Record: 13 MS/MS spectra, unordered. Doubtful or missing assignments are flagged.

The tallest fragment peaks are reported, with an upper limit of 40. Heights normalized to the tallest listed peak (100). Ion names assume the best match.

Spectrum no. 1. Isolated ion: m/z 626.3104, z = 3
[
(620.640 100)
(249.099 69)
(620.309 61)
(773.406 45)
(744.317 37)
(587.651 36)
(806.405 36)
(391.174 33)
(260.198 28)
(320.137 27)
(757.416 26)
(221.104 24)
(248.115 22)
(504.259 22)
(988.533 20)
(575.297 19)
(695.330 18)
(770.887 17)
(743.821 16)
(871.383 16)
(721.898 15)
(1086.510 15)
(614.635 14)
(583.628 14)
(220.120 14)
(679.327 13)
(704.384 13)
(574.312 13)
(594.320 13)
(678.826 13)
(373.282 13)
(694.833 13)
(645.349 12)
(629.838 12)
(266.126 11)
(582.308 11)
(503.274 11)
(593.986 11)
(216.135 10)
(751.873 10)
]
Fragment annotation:
* 260.198 = y2 +IK
* 373.282 = y3 +I
* 704.384 = y6 +SED
* 871.383 = y7 +S[Phospho]
* 1086.510 = y9 +SK
* 678.826 = y12 2+ +AAQ
* 770.887 = y14 2+ +AL
* 806.405 = y15 2+ +A
* 583.628 = y16 3+ +H
* 266.126 = b2 +QH
* 594.320 = y11-H3PO4 2+
* 629.838 = y12-H3PO4 2+
* 721.898 = y14-H3PO4 2+
* 757.416 = y15-H3PO4 2+
* 248.115 = b2-H2O
* 249.099 = b2-NH3
* 320.137 = b3-NH3
* 391.174 = b4-NH3
* 503.274 = b5-H2O
* 504.259 = b5-NH3
* 574.312 = b6-H2O
* 575.297 = b6-NH3
* 645.349 = b7-H2O
* 773.406 = b8-H2O
* 988.533 = b10-H2O
* 743.821 = b14-H2O 2+
* 744.317 = b14-NH3 2+
* 620.309 = precursor-H2O 3+
* 620.640 = precursor-NH3 3+
* 216.135 = int SK
* 679.327 = y12 2+ M+1
Possible sequences:
1) QHAALAAQSKS[Phospho]SEDIIK (moderate, 80%)
2) QHAALAAQSKSS[Phospho]EDIIK (very weak, 15%)
Localization is not certain.

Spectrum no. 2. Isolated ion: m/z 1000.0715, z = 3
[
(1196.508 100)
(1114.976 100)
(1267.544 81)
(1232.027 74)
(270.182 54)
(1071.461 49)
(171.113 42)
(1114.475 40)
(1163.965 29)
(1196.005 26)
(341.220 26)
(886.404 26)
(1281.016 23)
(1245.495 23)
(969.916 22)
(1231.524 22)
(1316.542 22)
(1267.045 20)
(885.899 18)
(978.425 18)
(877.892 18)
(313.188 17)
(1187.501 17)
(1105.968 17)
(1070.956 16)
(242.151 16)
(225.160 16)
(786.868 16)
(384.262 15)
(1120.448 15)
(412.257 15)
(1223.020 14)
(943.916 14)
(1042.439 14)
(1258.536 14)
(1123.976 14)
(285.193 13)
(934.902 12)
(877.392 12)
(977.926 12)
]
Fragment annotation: none
Possible sequences: not identified

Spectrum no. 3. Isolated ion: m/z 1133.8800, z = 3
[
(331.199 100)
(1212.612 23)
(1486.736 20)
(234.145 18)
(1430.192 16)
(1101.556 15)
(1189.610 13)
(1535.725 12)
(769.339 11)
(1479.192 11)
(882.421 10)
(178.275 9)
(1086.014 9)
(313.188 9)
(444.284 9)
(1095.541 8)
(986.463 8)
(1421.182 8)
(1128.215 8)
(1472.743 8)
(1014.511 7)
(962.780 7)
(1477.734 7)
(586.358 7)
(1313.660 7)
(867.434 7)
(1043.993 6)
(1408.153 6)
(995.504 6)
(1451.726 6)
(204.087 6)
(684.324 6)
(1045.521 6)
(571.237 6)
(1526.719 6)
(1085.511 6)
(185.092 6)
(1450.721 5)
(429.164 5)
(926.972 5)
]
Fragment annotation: none
Possible sequences: no peptide assigned

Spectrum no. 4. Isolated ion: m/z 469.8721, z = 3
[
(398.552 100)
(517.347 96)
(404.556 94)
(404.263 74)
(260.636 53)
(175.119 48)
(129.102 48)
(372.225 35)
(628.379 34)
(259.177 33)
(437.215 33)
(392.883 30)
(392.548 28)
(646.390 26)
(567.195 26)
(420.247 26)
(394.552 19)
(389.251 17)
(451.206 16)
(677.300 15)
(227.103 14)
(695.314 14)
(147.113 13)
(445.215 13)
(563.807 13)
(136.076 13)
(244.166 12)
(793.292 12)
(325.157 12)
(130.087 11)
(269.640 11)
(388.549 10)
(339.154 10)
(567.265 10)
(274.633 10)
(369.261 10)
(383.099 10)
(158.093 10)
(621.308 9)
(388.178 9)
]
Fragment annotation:
* 147.113 = y1 +K
* 404.263 = y3 +TR
* 517.347 = y4 +L
* 259.177 = y4 2+
* 646.390 = y5 +E
* 372.225 = y6 2+ +P
* 129.102 = y1-H2O
* 130.087 = y1-NH3
* 628.379 = y5-H2O
* 567.195 = b5-H3PO4
* 793.292 = b7-H3PO4
* 437.215 = precursor-H3PO4 3+
Possible sequences:
1) SSRS[Phospho]S[Phospho]PELTRK (very weak, 30%)
2) SS[Phospho]RSS[Phospho]PELTRK (very weak, 30%)
3) S[Phospho]SRSS[Phospho]PELTRK (very weak, 15%)
4) SS[Phospho]RS[Phospho]SPELTRK (very weak, 10%)
Localization is not certain.

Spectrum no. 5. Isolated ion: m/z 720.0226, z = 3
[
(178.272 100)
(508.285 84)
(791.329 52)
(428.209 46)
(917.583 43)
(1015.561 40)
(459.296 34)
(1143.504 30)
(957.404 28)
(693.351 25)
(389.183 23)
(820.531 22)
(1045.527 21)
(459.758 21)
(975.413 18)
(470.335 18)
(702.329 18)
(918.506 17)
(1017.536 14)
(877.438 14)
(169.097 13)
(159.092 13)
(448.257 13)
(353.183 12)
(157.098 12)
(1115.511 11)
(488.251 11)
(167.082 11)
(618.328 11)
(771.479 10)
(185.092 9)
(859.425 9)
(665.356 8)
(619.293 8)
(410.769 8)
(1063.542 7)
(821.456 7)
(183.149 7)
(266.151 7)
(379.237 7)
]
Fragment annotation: none
Possible sequences: unknown

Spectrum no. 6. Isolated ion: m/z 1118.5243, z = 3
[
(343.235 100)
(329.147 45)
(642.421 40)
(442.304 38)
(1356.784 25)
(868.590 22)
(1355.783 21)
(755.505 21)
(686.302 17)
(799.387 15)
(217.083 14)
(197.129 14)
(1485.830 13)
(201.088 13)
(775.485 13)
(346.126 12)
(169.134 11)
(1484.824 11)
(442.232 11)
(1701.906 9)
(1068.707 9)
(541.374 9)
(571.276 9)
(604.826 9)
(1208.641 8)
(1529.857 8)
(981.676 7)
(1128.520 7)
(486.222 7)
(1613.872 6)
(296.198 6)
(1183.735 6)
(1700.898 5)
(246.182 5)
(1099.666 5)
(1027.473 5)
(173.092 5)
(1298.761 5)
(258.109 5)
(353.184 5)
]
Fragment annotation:
* 246.182 = y2 +VK
* 343.235 = y3 +P
* 442.304 = y4 +V
* 541.374 = y5 +V
* 642.421 = y6 +T
* 755.505 = y7 +I
* 868.590 = y8 +L
* 981.676 = y9 +L
* 1068.707 = y10 +S
* 1183.735 = y11 +D
* 1298.761 = y12 +D
* 1355.783 = y13 +G
* 1484.824 = y14 +E
* 1613.872 = y15 +E
* 1700.898 = y16 +S
* 201.088 = b2 +AE
* 329.147 = b3 +Q
* 442.232 = b4 +I
* 571.276 = b5 +E
* 686.302 = b6 +D
* 799.387 = b7 +I
* 1027.473 = b9 +NN
* 1128.520 = b10 +T
* 173.092 = a2
* 169.134 = int VP-CO
* 197.129 = int VP
* 217.083 = int SE
* 258.109 = int EQ
* 296.198 = int VVP
* 346.126 = int SEE
* 486.222 = int QIED
* 1356.784 = y13 M+1
* 1485.830 = y14 M+1
* 1701.906 = y16 M+1
Possible sequences:
1) AEQIEDINNTGTES[Phospho]ASEEGDDSLLITVVPVK (weak, 55%)
2) AEQIEDINNTGT[Phospho]ESASEEGDDSLLITVVPVK (very weak, 30%)
3) AEQIEDINNTGTESAS[Phospho]EEGDDSLLITVVPVK (very weak, 10%)
4) AEQIEDINNT[Phospho]GTESASEEGDDSLLITVVPVK (very weak, 5%)
Localization is not certain.

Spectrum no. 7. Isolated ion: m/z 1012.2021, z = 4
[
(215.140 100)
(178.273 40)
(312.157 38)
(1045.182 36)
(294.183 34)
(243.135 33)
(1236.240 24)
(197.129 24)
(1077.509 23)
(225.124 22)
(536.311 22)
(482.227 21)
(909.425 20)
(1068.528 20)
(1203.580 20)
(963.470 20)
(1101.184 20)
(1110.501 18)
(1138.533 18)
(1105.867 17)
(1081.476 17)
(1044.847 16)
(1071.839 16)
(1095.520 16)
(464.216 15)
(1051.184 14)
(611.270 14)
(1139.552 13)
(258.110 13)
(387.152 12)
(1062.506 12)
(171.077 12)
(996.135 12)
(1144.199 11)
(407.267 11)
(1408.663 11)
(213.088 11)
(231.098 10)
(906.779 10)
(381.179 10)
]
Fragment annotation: none
Possible sequences: no confident match

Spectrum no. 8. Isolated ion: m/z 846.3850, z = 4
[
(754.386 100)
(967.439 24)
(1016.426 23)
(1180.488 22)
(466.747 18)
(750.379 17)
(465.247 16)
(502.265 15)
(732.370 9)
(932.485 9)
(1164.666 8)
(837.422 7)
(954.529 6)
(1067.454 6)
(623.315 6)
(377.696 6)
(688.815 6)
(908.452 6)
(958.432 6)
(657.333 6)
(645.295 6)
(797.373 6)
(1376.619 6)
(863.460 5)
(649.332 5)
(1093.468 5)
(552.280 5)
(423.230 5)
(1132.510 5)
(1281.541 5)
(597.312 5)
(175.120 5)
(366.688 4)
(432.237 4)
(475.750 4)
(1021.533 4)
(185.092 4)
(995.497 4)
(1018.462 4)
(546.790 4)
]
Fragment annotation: none
Possible sequences: unassigned

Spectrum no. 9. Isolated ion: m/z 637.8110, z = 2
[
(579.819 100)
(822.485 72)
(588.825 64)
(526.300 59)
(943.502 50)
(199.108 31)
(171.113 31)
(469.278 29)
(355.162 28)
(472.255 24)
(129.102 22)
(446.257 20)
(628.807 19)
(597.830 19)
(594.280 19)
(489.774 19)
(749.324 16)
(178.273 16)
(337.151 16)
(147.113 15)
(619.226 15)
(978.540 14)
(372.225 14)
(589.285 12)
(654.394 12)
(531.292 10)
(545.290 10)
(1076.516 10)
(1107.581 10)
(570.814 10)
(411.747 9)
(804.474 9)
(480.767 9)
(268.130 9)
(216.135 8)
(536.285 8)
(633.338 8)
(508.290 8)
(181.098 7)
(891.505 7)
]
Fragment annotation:
* 147.113 = y1 +K
* 372.225 = y3 +PQ
* 469.278 = y4 +P
* 526.300 = y5 +G
* 654.394 = y6 +K
* 822.485 = y8 +PA
* 411.747 = y8 2+
* 1076.516 = y10 +SS[Phospho]
* 589.285 = y11 2+ +T
* 199.108 = b2 +PT
* 749.324 = b7
* 129.102 = y1-H2O
* 891.505 = y9-H3PO4
* 446.257 = y9-H3PO4 2+
* 978.540 = y10-H3PO4
* 489.774 = y10-H3PO4 2+
* 181.098 = b2-H2O
* 268.130 = b3-H2O
* 355.162 = b4-H3PO4
* 171.113 = a2
* 588.825 = precursor-H3PO4 2+
* 628.807 = precursor-H2O 2+
Possible sequences:
1) PTSS[Phospho]PAKGPPQK (very strong, 98%)
Molecular formula: C52H88N15O20P; Calculated monoisotopic mass: 1273.6068 Da; Precursor mass error: +0.5 ppm

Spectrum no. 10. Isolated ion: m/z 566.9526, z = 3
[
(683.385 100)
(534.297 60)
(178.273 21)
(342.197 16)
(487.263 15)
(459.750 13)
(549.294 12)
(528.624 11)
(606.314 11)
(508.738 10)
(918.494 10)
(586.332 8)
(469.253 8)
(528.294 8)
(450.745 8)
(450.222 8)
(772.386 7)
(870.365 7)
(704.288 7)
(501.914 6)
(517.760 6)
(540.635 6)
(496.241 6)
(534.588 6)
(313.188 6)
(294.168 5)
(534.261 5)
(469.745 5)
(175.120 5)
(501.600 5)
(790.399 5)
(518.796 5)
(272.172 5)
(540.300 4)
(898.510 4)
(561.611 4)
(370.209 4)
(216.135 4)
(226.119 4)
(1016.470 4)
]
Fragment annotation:
* 175.120 = y1 +R
* 272.172 = y2 +P
* 487.263 = y4 +SQ
* 586.332 = y5 +V
* 683.385 = y6 +P
* 342.197 = y6 2+
* 898.510 = y8 +SK
* 294.168 = b2 +HR
* 704.288 = b6
* 1016.470 = b9 +PSK
* 508.738 = b9 2+
* 469.253 = y4-H2O
* 772.386 = y14-H2O 2+
* 450.222 = b4-H3PO4
* 549.294 = b5-H3PO4
* 606.314 = b6-H3PO4
* 790.399 = b8-H3PO4
* 870.365 = b8-H2O
* 918.494 = b9-H3PO4
* 459.750 = b9-H3PO4 2+
* 534.297 = precursor-H3PO4 3+
* 216.135 = int SK
* 226.119 = int QP
* 313.188 = int PSK
* 370.209 = int GPSK
Possible sequences:
1) HRSS[Phospho]VGPSKPVSQPR (weak, 55%)
2) HRS[Phospho]SVGPSKPVSQPR (weak, 40%)
Localization is not certain.

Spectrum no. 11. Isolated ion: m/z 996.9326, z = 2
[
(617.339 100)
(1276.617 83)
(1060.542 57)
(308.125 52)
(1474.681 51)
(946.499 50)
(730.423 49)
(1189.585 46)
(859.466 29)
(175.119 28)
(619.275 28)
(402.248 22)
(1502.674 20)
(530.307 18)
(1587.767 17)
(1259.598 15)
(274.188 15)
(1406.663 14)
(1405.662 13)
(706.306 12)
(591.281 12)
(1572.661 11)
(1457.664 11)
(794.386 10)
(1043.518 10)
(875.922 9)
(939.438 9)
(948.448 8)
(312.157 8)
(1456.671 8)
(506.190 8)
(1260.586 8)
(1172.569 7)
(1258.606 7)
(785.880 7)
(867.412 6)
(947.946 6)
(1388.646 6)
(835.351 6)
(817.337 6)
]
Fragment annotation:
* 175.119 = y1 +R
* 274.188 = y2 +V
* 402.248 = y3 +Q
* 530.307 = y4 +Q
* 617.339 = y5 +S
* 730.423 = y6 +I
* 859.466 = y7 +E
* 946.499 = y8 +S
* 1060.542 = y9 +N
* 1189.585 = y10 +E
* 1276.617 = y11 +S
* 1405.662 = y12 +E
* 1572.661 = y13 +S[Phospho]
* 308.125 = b3 +SGY
* 1043.518 = y9-NH3
* 1172.569 = y10-NH3
* 1258.606 = y11-H2O
* 1259.598 = y11-NH3
* 1474.681 = y13-H3PO4
* 1587.767 = y14-H3PO4
* 794.386 = y14-H3PO4 2+
* 875.922 = y15-H3PO4 2+
* 619.275 = b6-H3PO4
* 706.306 = b7-H3PO4
* 835.351 = b8-H3PO4
* 947.946 = precursor-H3PO4 2+
* 948.448 = precursor-H3PO4 2+ M+1
* 1260.586 = y11-NH3 M+1
* 1406.663 = y12 M+1
Possible sequences:
1) SGYIS[Phospho]ESENSEISQQVR (very strong, 99%)
Molecular formula: C78H126N23O36P; Calculated monoisotopic mass: 1991.8473 Da; Precursor mass error: +1.7 ppm

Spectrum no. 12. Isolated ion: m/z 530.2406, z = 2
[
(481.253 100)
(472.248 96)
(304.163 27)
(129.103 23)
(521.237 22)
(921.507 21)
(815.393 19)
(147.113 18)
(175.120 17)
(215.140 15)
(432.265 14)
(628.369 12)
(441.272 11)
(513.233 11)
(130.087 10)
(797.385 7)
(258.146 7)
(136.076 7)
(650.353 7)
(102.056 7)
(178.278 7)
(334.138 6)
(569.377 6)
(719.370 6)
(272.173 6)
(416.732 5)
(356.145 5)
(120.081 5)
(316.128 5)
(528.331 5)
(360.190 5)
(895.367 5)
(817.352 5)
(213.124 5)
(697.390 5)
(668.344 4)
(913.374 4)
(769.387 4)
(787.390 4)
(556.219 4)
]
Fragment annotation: none
Possible sequences: none found

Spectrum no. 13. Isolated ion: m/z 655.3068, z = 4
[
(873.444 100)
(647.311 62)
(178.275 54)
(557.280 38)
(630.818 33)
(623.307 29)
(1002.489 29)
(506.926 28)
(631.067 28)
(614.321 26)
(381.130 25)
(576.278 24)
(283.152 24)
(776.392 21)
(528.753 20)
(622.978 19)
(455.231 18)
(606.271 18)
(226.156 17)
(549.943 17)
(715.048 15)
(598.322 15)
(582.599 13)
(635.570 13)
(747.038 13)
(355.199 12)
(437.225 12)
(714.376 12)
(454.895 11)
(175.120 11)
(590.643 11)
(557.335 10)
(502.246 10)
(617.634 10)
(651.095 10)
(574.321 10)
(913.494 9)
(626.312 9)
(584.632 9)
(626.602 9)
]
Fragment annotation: none
Possible sequences: unassigned

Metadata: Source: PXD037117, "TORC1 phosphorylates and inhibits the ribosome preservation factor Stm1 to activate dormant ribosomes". The study covers Saccharomyces cerevisiae and Homo sapiens. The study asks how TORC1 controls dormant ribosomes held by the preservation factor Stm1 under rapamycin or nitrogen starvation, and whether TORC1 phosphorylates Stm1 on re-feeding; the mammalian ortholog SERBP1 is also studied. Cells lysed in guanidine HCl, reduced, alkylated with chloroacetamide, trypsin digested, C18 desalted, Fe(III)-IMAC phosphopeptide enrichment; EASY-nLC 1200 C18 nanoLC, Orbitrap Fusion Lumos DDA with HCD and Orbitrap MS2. For these measurements the instrument was Orbitrap Fusion Lumos.